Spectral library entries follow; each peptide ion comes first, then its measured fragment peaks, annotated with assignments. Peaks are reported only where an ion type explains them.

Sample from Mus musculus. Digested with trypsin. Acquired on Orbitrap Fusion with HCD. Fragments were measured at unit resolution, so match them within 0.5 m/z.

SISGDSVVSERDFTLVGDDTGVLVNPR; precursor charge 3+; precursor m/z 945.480
• 173.1   55 a2
• 175.1   38 y1
• 201.1   37 b2
• 386.2   22 y3
• 428.2   23 y8^2+
• 598.4   24 y5
• 754.5   35 y7
• 855.5   36 y8
• 970.6   28 y9
• 1045.8   36 y19^2+
• 1094.9   38 y20^2+
• 1142.7   100 y11
• 1241.7   22 y12
• 1274.6   23 y24^2+
• 1317.9   71 y25^2+
Estimated confidence: confident